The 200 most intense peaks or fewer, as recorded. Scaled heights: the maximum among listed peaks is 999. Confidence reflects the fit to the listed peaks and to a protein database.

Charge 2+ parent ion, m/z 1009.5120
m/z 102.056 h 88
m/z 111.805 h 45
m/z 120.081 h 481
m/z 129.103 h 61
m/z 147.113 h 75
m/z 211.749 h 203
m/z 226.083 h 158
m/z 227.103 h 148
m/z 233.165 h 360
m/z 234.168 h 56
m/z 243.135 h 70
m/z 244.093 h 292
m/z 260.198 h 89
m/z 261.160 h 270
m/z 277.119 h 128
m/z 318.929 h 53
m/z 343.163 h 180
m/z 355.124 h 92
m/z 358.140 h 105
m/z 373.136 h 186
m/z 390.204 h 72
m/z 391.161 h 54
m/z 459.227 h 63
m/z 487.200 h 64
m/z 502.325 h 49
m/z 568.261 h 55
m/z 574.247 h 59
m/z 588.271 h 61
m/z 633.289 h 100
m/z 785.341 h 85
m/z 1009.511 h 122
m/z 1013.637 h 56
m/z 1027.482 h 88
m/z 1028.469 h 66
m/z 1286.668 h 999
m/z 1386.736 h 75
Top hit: LFENEVPEMEQGLLEIK
Certainty: 90%
Lower-ranked matches: n/a
Molecular formula: C90H144N20O30S | Calculated mass: 2017.0078 Da | Explained intensity: 79% | Cleavages seen: 7 of 16 | Precursor neutral mass: 2017.009 Da
Peak labels:
mz,ion
147.113,y1
260.198,y2
502.325,y4
1286.668,y11
261.160,b2
390.204,b3
633.289,b5
129.103,y1-H2O
233.165,a2
1009.511,precursor^2+
226.083,EN-H2O internal
227.103,PE internal
243.135,LE internal
244.093,EN internal
277.119,FE internal
343.163,NEV internal
355.124,ENE-H2O internal
373.136,ENE internal
391.161,FEN internal
102.056,imm. E
120.081,imm. F
234.168,a2 isotope

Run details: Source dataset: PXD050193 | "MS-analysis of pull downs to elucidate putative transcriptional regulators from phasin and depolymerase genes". The sample under study is from Cupriavidus necator H16. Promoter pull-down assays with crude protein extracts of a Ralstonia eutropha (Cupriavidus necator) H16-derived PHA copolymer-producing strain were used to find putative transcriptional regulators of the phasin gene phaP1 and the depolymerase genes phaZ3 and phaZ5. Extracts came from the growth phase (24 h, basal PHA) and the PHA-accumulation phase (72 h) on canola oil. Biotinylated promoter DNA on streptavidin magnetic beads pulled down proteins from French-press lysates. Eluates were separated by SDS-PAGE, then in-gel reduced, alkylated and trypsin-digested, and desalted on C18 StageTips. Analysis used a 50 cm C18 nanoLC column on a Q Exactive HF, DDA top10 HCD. Conditions of this sample: strain: Re2058/pCB113 (derived from H16); material: promoter pull-down eluate from crude protein extract; medium: mineral salts medium with canola oil and urea; treatment: promoter DNA pull-down. Proteins were digested with trypsin. Acquisition instrument: Q Exactive HF. Fragment peaks have been charge-reduced to 1+ wherever their charge could be determined.